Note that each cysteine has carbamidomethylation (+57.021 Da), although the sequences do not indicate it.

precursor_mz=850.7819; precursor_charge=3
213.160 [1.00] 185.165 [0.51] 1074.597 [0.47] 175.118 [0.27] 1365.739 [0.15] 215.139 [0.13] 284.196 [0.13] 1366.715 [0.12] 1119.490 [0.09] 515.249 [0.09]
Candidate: VLITGQDPYPTPGHPIGLSFAVDR - 60% or none of these - 40%
Neutral mass: 2549.324 Da
Marked peaks: 213.160 is b2; 185.165 is a2; 1074.597 is y10; 175.118 is y1; 1365.739 is y13; 215.139 is internal-IT; 284.196 is internal-IGL

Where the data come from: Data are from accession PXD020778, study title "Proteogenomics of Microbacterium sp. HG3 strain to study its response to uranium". Material from Microbacterium sp. was analysed. Protein cleavage by trypsin. MS/MS acquired on Q Exactive HF.